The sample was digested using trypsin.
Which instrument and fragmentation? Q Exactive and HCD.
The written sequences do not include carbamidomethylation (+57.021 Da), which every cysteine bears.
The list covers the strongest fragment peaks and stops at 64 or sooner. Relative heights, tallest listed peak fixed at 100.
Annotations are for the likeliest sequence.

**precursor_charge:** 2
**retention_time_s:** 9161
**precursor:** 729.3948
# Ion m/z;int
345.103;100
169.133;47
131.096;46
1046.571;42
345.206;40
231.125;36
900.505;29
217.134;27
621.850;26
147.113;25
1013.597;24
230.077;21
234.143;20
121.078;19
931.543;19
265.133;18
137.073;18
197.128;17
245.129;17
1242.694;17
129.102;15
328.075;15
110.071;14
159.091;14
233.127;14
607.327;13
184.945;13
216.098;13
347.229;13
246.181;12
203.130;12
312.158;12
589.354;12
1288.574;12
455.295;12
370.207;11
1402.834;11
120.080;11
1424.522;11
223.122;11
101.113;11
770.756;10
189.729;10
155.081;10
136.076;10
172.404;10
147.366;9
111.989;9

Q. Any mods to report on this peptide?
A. No modifications to list.

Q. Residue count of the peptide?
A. Length: 14 residues.

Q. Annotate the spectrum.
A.
- y1 +K, 147.113
- y2 +S, 234.143
- y3 +L, 347.229
- y5 +EL, 589.354
- y8 +QTI, 931.543
- y9 +D, 1046.571
- y11 +PV, 1242.694
- y11^2, 621.850
- b3 +AGS, 216.098
- y1-18, 129.102

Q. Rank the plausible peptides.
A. AGSPVDQTIELLSK
Match probability: 99%

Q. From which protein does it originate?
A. 6-phosphogluconate dehydrogenase, decarboxylating (LOC112289741, A9U2X9), residues 82 to 95; number of other genes with the same peptide: 1.